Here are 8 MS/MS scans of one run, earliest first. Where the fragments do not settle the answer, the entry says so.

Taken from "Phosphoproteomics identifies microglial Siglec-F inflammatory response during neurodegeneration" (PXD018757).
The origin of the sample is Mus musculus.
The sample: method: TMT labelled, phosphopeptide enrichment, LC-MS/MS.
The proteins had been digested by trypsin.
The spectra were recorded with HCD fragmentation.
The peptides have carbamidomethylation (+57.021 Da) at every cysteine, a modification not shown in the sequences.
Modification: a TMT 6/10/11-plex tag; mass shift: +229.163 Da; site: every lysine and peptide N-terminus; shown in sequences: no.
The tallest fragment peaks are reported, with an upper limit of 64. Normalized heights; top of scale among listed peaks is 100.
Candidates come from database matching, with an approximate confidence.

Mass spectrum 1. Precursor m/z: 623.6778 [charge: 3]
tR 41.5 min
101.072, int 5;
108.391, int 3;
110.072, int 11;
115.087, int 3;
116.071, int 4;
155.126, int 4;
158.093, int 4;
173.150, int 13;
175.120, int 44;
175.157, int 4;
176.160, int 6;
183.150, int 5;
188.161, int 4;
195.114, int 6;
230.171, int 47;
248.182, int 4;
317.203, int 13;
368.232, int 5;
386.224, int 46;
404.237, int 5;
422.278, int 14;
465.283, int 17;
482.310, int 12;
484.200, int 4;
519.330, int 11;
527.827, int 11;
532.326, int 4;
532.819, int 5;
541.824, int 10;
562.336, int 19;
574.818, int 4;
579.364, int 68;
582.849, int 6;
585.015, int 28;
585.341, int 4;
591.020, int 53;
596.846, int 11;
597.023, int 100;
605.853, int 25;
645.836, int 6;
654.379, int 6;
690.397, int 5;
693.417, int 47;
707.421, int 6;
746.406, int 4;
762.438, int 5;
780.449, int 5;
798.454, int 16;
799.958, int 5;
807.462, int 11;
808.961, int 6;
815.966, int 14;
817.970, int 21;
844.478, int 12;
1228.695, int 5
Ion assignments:
| m/z | ion |
|---|---|
| 175.12 | y1 |
| 482.31 | y4 |
| 579.36 | y5 |
| 707.42 | y6 |
| 844.48 | y7 |
| 693.42 | y10++ |
| 317.20 | b1 |
| 484.20 | b2 |
| 645.84 | b7++ |
| 158.09 | y1-NH3 |
| 368.23 | y3-NH3 |
| 465.28 | y4-NH3 |
| 562.34 | y5-NH3 |
| 690.40 | y6-NH3 |
| 386.22 | b2-H3PO4 |
| 532.82 | b6-H3PO4++ |
| 596.85 | b7-H3PO4++ |
| 591.02 | precursor-H3PO4+++ |
| 195.11 | internal-PP |
| 101.07 | Imm-Q |
| 110.07 | Imm-H |
| 230.17 | cleaved tag |
Potential peptides:
- SS[Phospho]PSKHQPPPIR 0.98
Formula: C74[13C]8H136N21[15N]2O24P
From protein: Dihydropyrimidinase-related protein 1 (Crmp1, P97427)
Protein positions: 521-532
Protein's organism: Mus musculus
Observed mass: 1868.012 Da

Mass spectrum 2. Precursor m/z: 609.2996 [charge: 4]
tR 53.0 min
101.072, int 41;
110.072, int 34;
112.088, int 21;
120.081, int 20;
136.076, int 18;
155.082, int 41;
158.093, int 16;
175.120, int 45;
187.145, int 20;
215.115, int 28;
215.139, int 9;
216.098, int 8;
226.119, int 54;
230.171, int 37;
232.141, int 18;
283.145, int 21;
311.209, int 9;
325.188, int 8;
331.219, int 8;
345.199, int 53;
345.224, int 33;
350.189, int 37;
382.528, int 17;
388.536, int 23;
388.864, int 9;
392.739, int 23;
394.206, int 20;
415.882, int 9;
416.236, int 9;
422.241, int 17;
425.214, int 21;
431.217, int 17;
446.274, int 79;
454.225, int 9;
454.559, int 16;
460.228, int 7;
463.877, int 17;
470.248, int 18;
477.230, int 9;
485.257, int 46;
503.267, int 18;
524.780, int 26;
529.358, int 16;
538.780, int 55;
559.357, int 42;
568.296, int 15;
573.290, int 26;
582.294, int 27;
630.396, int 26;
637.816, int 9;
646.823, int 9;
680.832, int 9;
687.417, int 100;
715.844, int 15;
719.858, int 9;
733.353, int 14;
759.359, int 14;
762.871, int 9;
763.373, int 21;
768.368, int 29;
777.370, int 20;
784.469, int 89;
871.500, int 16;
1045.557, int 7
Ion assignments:
| m/z | ion |
|---|---|
| 175.12 | y1 |
| 232.14 | y2 |
| 345.22 | y3 |
| 446.27 | y4 |
| 559.36 | y5 |
| 630.40 | y6 |
| 687.42 | y7 |
| 784.47 | y8 |
| 392.74 | y8++ |
| 871.50 | y9 |
| 1045.56 | y11 |
| 345.20 | b1 |
| 416.24 | b2 |
| 503.27 | b3 |
| 463.88 | b11+++ |
| 158.09 | y1-NH3 |
| 215.12 | y2-NH3 |
| 485.26 | b3-H2O |
| 470.25 | b8-H3PO4++ |
| 538.78 | b9-H3PO4++ |
| 582.29 | b10-H3PO4++ |
| 733.35 | b13-H3PO4++ |
| 155.08 | internal-PG |
| 187.15 | internal-LT-CO |
| 215.14 | internal-LT |
| 216.10 | internal-SQ |
| 226.12 | internal-PGA |
| 101.07 | Imm-Q |
| 110.07 | Imm-H |
| 112.09 | Imm-R-NH3 |
| 230.17 | cleaved tag |
Potential peptides:
- DASPGRGS[Phospho]HSQSSSPGALTLGR 0.55
- DAS[Phospho]PGRGSHSQSSSPGALTLGR 0.40
From protein: Synapsin-1 (Syn1, O88935)
Protein positions: 425-446
Protein's organism: Mus musculus
Observed mass: 2433.169 Da

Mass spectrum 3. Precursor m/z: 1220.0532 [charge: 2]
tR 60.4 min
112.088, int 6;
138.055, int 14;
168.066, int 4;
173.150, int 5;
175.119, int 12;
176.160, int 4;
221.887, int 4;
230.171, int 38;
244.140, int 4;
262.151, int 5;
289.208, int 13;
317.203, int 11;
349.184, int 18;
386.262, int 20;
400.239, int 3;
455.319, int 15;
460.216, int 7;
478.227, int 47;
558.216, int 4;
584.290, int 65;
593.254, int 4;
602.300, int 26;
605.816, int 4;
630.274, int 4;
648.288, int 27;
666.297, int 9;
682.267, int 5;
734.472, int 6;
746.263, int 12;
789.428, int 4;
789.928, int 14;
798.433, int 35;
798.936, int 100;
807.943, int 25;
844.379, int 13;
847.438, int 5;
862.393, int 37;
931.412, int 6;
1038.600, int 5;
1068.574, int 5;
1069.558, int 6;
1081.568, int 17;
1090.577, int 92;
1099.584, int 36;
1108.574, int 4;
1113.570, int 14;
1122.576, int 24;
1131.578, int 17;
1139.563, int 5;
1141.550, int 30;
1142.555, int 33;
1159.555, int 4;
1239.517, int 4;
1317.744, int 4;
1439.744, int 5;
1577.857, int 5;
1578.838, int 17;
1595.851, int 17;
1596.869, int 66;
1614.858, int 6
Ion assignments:
| m/z | ion |
|---|---|
| 175.12 | y1 |
| 262.15 | y2 |
| 349.18 | y3 |
| 478.23 | y4 |
| 593.25 | y5 |
| 862.39 | y8 |
| 1239.52 | y11 |
| 317.20 | b1 |
| 746.26 | b4 |
| 244.14 | y2-H2O |
| 460.22 | y4-H2O |
| 844.38 | y8-H2O |
| 931.41 | y9-H3PO4 |
| 1141.55 | y11-H3PO4 |
| 1595.85 | y13-H3PO4 |
| 798.43 | y13-H3PO4++ |
| 400.24 | b2-CH4SO |
| 648.29 | b4-H3PO4 |
| 682.27 | b4-CH4SO |
| 289.21 | a1 |
| 112.09 | Imm-R-NH3 |
| 230.17 | cleaved tag |
| 1142.56 | y11-H3PO4 iso1 |
Potential peptides:
- SM[Oxidation]S[Phospho]DPKPLS[Phospho]PTADESSR 0.90
- S[Phospho]M[Oxidation]SDPKPLS[Phospho]PTADESSR 0.05
Formula: C89[13C]8H163N23[15N]2O41P2S
From protein: Protein piccolo (Pclo, Q9QYX7)
Protein positions: 3608-3624
Protein's organism: Mus musculus
Observed mass: 2438.092 Da

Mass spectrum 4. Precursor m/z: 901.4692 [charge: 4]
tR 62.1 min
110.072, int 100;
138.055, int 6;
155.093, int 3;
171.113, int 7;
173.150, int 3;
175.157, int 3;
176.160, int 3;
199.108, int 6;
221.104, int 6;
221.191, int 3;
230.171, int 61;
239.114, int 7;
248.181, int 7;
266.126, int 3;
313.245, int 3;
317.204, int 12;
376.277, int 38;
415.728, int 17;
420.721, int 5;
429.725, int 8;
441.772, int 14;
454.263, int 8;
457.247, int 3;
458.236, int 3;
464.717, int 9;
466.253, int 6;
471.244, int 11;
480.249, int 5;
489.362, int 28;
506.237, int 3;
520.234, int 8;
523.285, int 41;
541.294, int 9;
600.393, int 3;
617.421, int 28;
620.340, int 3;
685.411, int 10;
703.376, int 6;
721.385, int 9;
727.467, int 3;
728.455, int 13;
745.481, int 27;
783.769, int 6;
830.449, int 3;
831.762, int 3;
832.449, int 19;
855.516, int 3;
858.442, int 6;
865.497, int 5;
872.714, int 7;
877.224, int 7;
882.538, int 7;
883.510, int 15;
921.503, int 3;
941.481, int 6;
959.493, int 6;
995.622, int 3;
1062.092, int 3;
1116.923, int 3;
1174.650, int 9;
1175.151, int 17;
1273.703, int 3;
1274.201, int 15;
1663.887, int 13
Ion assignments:
| m/z | ion |
|---|---|
| 376.28 | y1 |
| 489.36 | y2 |
| 617.42 | y3 |
| 745.48 | y4 |
| 882.54 | y5 |
| 441.77 | y5++ |
| 995.62 | y6 |
| 1663.89 | y12 |
| 832.45 | y12++ |
| 1174.65 | y16++ |
| 1273.70 | y18++ |
| 317.20 | b1 |
| 454.26 | b2 |
| 541.29 | b3 |
| 600.39 | y3-NH3 |
| 727.47 | y4-H2O |
| 728.46 | y4-NH3 |
| 523.29 | b3-H2O |
| 721.39 | b5-H3PO4 |
| 858.44 | b6-H3PO4 |
| 429.73 | b6-H3PO4++ |
| 959.49 | b7-H3PO4 |
| 480.25 | b7-H3PO4++ |
| 520.23 | b7-H2O++ |
| 921.50 | b13-H3PO4++ |
| 171.11 | internal-TP-CO |
| 199.11 | internal-TP |
| 221.10 | internal-HT-H2O |
| 239.11 | internal-HT |
| 266.13 | internal-HQ |
| 685.41 | internal-PETK |
| 883.51 | internal-PTPETK |
| 110.07 | Imm-H |
| 230.17 | cleaved tag |
| 1175.15 | y16++ iso1 |
Potential peptides:
- SHSPT[Phospho]HTPTPETKPPTEDELHQQIK 0.65
- SHS[Phospho]PTHTPTPETKPPTEDELHQQIK 0.25
From protein: Regulator of G-protein signaling 7 (Rgs7, O54829)
Protein positions: 239-263
Protein's organism: Mus musculus
Observed mass: 3601.848 Da

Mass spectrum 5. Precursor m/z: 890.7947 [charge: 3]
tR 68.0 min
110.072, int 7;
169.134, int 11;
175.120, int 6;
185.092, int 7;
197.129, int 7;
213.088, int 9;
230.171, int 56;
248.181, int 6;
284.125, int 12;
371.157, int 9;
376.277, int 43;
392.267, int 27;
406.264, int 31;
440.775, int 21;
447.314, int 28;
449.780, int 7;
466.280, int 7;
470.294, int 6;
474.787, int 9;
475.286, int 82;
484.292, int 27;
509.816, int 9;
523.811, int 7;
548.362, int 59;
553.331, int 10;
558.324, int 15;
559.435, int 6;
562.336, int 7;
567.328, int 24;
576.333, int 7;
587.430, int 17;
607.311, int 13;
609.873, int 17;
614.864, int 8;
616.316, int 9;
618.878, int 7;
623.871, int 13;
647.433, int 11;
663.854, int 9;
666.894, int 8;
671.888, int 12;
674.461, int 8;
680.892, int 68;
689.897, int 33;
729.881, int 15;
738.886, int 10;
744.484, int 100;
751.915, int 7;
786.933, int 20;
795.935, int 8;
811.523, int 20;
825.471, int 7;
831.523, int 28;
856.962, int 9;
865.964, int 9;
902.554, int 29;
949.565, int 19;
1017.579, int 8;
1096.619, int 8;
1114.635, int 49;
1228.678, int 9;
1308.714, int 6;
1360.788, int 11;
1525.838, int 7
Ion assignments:
| m/z | ion |
|---|---|
| 376.28 | y1 |
| 447.31 | y2 |
| 548.36 | y3 |
| 647.43 | y4 |
| 744.48 | y5 |
| 831.52 | y6 |
| 902.55 | y7 |
| 1017.58 | y8 |
| 1114.64 | y9 |
| 1228.68 | y10 |
| 587.43 | b1 |
| 674.46 | b2 |
| 811.52 | b3 |
| 406.26 | b3++ |
| 449.78 | b4++ |
| 1096.62 | y9-H2O |
| 440.78 | b4-H2O++ |
| 484.29 | b5-H3PO4++ |
| 616.32 | b7-H3PO4++ |
| 729.88 | b9-H3PO4++ |
| 559.44 | a1 |
| 169.13 | internal-PV-CO |
| 185.09 | internal-SP |
| 197.13 | internal-PV |
| 213.09 | internal-PD |
| 284.13 | internal-PDA |
| 371.16 | internal-PDAS |
| 110.07 | Imm-H |
| 230.17 | cleaved tag |
Potential peptides:
- KSHSS[Phospho]PS[Phospho]LNPDASPVTAK 0.65
- KSHS[Phospho]SPS[Phospho]LNPDASPVTAK 0.25
- KSHS[Phospho]S[Phospho]PSLNPDASPVTAK 0.05
From protein: PH and SEC7 domain-containing protein 3 (Psd3, Q2PFD7)
Protein positions: 997-1014
Protein's organism: Mus musculus
Observed mass: 2669.362 Da

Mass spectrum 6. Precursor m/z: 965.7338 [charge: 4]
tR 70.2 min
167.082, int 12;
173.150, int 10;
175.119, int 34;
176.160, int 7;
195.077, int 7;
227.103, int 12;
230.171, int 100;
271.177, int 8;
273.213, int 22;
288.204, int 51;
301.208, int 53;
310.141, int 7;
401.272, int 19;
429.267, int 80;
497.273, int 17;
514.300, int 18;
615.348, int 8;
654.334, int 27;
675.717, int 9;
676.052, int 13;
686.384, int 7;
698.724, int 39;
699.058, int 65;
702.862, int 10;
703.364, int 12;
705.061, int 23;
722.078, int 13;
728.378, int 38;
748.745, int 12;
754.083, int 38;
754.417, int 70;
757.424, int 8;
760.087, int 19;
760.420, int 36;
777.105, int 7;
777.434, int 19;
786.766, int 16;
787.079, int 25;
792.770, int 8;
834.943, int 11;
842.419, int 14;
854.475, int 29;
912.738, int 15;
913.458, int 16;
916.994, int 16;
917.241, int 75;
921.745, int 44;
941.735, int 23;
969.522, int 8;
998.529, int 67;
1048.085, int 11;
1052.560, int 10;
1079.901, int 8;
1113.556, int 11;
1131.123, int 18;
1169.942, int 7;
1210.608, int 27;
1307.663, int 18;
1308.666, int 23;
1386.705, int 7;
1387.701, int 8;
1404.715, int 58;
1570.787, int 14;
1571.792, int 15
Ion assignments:
| m/z | ion |
|---|---|
| 175.12 | y1 |
| 288.20 | y2 |
| 514.30 | y4 |
| 615.35 | y5 |
| 686.38 | y6 |
| 757.42 | y7 |
| 854.48 | y8 |
| 998.53 | y10 |
| 1113.56 | y11 |
| 1210.61 | y12 |
| 1307.66 | y13 |
| 654.33 | y13++ |
| 1404.72 | y14 |
| 702.86 | y14++ |
| 301.21 | b1 |
| 429.27 | b2 |
| 728.38 | b5 |
| 842.42 | b6 |
| 913.46 | b7 |
| 675.72 | b13+++ |
| 271.18 | y2-NH3 |
| 497.27 | y4-NH3 |
| 1386.71 | y14-H2O |
| 1570.79 | y16-H3PO4 |
| 273.21 | a1 |
| 401.27 | a2 |
| 227.10 | internal-PE |
| 310.14 | internal-PPD |
| 230.17 | cleaved tag |
| 676.05 | b13+++ iso1 |
| 703.36 | y14++ iso1 |
| 1308.67 | y13 iso1 |
| 1387.70 | y14-H2O iso1 |
| 1571.79 | y16-H3PO4 iso1 |
Potential peptides:
- AQPSDNAPEKGNKS[Phospho]PS[Phospho]PPPDGSPAATPEIR 0.99
Formula: C151[13C]12H264N41[15N]3O59P2
From protein: Myc box-dependent-interacting protein 1 (Bin1, O08539)
Protein positions: 283-312
Protein's organism: Mus musculus
Observed mass: 3858.906 Da

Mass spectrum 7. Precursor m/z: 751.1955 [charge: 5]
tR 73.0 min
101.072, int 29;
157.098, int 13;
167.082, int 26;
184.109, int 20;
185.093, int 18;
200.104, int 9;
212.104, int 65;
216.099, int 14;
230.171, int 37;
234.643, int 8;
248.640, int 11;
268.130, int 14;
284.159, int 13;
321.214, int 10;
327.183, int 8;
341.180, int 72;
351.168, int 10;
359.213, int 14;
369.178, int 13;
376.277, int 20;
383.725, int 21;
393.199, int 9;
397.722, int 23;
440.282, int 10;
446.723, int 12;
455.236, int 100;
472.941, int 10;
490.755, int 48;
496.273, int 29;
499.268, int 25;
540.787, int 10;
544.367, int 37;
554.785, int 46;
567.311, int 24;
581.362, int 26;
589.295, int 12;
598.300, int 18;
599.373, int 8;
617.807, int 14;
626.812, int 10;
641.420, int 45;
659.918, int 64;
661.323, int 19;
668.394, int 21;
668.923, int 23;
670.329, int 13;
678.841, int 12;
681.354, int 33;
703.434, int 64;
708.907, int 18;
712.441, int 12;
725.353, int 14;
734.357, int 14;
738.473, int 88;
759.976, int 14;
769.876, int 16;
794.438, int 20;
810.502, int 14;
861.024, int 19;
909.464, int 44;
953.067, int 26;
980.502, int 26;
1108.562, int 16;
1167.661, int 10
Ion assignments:
| m/z | ion |
|---|---|
| 376.28 | y1 |
| 544.37 | y3 |
| 641.42 | y4 |
| 321.21 | y4++ |
| 738.47 | y5 |
| 708.91 | y9++ |
| 472.94 | y9+++ |
| 359.21 | b1 |
| 496.27 | b2 |
| 248.64 | b2++ |
| 567.31 | b3 |
| 284.16 | b3++ |
| 681.35 | b4 |
| 341.18 | b4++ |
| 794.44 | b5 |
| 397.72 | b5++ |
| 909.46 | b6 |
| 455.24 | b6++ |
| 980.50 | b7 |
| 490.76 | b7++ |
| 1108.56 | b8 |
| 554.79 | b8++ |
| 598.30 | b9++ |
| 626.81 | b10++ |
| 670.33 | b11++ |
| 734.36 | b12++ |
| 769.88 | b13++ |
| 659.92 | y9-H3PO4++ |
| 703.43 | y10-H3PO4++ |
| 759.98 | y11-H3PO4++ |
| 810.50 | y12-H3PO4++ |
| 861.02 | y13-H3PO4++ |
| 953.07 | y15-H3PO4++ |
| 446.72 | b6-NH3++ |
| 589.30 | b9-H2O++ |
| 617.81 | b10-H2O++ |
| 661.32 | b11-H2O++ |
| 725.35 | b12-H2O++ |
| 157.10 | internal-PS-CO |
| 167.08 | internal-PS-H2O |
| 184.11 | internal-PN-CO |
| 185.09 | internal-PS |
| 200.10 | internal-AQ |
| 212.10 | internal-PN |
| 216.10 | internal-QS |
| 599.37 | internal-SPGK |
| 101.07 | Imm-Q |
| 230.17 | cleaved tag |
Potential peptides:
- EHANIDAQSGSQAPNPSTTISPGKS[Phospho]PPPAK 0.95
Formula: C150[13C]12H263N41[15N]3O55P
From protein: NAD-dependent protein deacetylase sirtuin-2 (Sirt2, Q8VDQ8)
Protein positions: 348-377
Protein's organism: Mus musculus
Observed mass: 3750.941 Da

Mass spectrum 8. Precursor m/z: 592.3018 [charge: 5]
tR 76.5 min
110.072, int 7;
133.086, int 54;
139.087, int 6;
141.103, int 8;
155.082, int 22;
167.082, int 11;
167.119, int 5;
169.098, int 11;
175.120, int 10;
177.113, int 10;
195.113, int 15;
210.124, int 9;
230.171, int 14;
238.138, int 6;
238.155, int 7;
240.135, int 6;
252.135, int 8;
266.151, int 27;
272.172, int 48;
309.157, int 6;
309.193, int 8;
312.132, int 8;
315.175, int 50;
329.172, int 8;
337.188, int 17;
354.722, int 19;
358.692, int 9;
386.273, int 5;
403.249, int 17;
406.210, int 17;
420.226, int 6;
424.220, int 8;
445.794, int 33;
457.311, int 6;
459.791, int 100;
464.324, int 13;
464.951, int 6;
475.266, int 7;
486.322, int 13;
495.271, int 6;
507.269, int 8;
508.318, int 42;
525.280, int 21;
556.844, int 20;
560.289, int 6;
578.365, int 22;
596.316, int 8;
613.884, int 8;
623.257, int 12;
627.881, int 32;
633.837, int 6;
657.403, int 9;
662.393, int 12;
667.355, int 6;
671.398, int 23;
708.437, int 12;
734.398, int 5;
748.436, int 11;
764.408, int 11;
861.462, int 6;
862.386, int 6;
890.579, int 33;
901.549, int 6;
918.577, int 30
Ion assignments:
| m/z | ion |
|---|---|
| 175.12 | y1 |
| 272.17 | y2 |
| 623.26 | y5 |
| 312.13 | y5++ |
| 862.39 | y8 |
| 386.27 | b1 |
| 457.31 | b2 |
| 708.44 | b5 |
| 354.72 | b5++ |
| 403.25 | b6++ |
| 918.58 | b7 |
| 459.79 | b7++ |
| 508.32 | b8++ |
| 556.84 | b9++ |
| 627.88 | b11++ |
| 671.40 | b12++ |
| 748.44 | b14++ |
| 525.28 | y5-H3PO4 |
| 596.32 | y6-H3PO4 |
| 667.36 | y7-H3PO4 |
| 764.41 | y8-H3PO4 |
| 861.46 | y9-H3PO4 |
| 901.55 | b7-NH3 |
| 662.39 | b12-H2O++ |
| 890.58 | a7 |
| 141.10 | internal-AP-CO |
| 155.08 | internal-PG |
| 167.12 | internal-PP-CO |
| 169.10 | internal-AP |
| 195.11 | internal-PP |
| 240.14 | internal-PAA |
| 252.14 | internal-PPG |
| 266.15 | internal-APP |
| 337.19 | internal-PPAA |
| 420.23 | internal-PGPPA |
| 424.22 | internal-PPAAS |
| 230.17 | cleaved tag |
Potential peptides:
- RAPPGPLPPAASPGPPAAS[Phospho]PPAAPSS[Phospho]PR 0.90
- RAPPGPLPPAASPGPPAAS[Phospho]PPAAPS[Phospho]SPR 0.05
Formula: C123[13C]4H204N35[15N]O41P2
From protein: Potassium/sodium hyperpolarization-activated cyclic nucleotide-gated channel 2 (Hcn2, O88703)
Protein positions: 732-759
Protein's organism: Mus musculus
Observed mass: 2956.473 Da